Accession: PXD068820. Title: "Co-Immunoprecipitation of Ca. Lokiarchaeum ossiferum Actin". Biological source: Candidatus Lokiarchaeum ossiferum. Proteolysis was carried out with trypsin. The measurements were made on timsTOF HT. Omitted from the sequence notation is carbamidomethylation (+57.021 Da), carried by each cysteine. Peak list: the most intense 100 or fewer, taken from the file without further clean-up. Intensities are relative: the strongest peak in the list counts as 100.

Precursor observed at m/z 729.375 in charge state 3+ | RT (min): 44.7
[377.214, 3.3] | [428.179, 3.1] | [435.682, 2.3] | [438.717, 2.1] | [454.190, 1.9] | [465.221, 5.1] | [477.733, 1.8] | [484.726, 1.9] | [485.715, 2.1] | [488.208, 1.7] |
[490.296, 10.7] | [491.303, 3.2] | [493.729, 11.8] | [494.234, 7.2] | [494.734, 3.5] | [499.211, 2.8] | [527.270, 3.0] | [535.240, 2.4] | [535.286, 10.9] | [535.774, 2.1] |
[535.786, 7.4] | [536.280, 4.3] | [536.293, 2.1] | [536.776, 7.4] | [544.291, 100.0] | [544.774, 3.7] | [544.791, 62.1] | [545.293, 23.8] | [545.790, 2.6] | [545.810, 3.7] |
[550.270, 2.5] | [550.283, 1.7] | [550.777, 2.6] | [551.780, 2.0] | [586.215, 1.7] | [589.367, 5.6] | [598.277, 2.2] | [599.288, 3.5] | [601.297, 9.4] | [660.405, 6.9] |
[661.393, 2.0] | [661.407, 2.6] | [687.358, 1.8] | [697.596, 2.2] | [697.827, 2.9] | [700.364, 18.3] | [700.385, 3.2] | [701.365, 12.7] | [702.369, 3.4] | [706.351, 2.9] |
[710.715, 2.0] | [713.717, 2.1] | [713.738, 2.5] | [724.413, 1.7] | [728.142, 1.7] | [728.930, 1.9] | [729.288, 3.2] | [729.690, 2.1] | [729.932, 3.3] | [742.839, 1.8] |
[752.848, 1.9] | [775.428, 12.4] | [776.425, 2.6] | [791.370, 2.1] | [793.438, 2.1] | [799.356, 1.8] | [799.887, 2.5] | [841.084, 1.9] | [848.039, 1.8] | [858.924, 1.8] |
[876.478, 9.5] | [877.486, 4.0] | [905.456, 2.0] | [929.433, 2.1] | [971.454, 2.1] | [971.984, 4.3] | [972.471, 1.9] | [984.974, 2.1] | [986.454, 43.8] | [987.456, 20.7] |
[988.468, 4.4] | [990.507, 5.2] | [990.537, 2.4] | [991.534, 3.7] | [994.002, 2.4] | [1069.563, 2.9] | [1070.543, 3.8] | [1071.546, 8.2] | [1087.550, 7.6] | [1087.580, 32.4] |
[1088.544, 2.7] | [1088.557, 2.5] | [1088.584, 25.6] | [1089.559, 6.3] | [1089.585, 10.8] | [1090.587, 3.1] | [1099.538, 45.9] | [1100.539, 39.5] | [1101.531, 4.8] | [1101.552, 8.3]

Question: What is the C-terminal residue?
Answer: It is arginine (R).

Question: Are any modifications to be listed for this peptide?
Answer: None to report.

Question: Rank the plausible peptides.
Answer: DRTDLVNDGLPNTDAVLTTR (0.99)

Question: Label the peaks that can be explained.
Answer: {"377.214": "y(3)", "490.296": "y(4)", "589.367": "y(5)", "660.405": "y(6)", "775.428": "y(7)", "876.478": "y(8)", "990.507": "y(9)", "1087.580": "y(10)", "544.291": "y(10)^2", "488.208": "b(4)", "601.297": "b(5)", "700.364": "b(6)", "929.433": "b(8)", "465.221": "b(8)^2", "986.454": "b(9)", "493.729": "b(9)^2", "1099.538": "b(10)", "550.270": "b(10)^2", "706.351": "b(13)^2", "905.456": "b(17)^2", "1069.563": "y(10)-H2O", "1070.543": "y(10)-NH3", "535.286": "y(10)-H2O^2", "535.774": "y(10)-NH3^2", "484.726": "b(9)-H2O^2", "697.827": "b(13)-NH3^2", "1071.546": "a(10)", "428.179": "PNTD internal", "491.303": "y(4) isotope", "494.234": "b(9)^2 isotope", "494.734": "b(9)^2 2nd isotope", "535.786": "y(10)-H2O^2 isotope", "536.293": "y(10)-H2O^2 2nd isotope", "544.791": "y(10)^2 isotope", "545.293": "y(10)^2 2nd isotope", "545.790": "y(10)^2 3rd isotope", "550.777": "b(10)^2 isotope", "661.407": "y(6) isotope", "701.365": "b(6) isotope", "702.369": "b(6) 2nd isotope", "776.425": "y(7) isotope", "877.486": "y(8) isotope", "987.456": "b(9) isotope", "988.468": "b(9) 2nd isotope", "1088.584": "y(10) isotope", "1089.585": "y(10) 2nd isotope", "1090.587": "y(10) 3rd isotope", "1100.539": "b(10) isotope", "1101.552": "b(10) 2nd isotope"}

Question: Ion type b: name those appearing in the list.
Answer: b4, b5, b6, b8, b9, b10, b13 and b17.

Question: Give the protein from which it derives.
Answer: NAD(P)H-quinone oxidoreductase subunit I, chloroplastic (NEF87_001209, A0ABY6HR14), residues 364 to 383.

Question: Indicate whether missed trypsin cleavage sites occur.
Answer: No cut occurred after R2, so the count is 1.